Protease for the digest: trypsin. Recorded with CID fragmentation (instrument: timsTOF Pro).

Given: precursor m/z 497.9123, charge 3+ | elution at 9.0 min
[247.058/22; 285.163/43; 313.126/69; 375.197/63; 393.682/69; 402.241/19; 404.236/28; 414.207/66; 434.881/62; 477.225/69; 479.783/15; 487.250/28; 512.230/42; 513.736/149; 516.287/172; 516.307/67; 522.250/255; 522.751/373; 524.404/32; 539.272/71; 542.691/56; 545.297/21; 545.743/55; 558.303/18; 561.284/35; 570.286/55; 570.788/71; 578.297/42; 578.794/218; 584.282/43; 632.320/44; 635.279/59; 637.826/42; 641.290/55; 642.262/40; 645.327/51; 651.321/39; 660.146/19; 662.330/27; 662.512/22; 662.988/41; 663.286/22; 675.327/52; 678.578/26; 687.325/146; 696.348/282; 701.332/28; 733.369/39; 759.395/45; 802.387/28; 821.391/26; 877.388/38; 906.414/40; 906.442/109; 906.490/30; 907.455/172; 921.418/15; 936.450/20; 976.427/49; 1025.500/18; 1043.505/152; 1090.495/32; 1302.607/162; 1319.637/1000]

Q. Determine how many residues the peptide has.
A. 12 amino acid residues.

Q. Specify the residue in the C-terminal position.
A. Arginine (R).

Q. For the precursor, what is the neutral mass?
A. 1490.715 Da, where the mass equals 3 times (m/z − 1.00728).

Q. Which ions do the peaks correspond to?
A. 402.24 (y3 +VQR), 516.29 (y4 +N), 645.33 (y5 +E), 906.44 (y7 +FN), 1043.51 (y8 +H), 522.25 (y8^2+), 578.79 (y9^2+ +L), 1319.64 (y10 +Y), 733.37 (b6), 1090.50 (b9 +NEN), 545.74 (b9^2+), 285.16 (y2-H2O), 1025.50 (y8-H2O), 513.74 (y8-NH3^2+), 570.29 (y9-NH3^2+), 1302.61 (y10-NH3), 651.32 (y10-H2O^2+), 687.33 (y11-NH3^2+), 561.28 (int(YLHF)), 570.79 (y9-NH3^2+ isotope)

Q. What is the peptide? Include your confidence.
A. TAYLHFNENVQR - high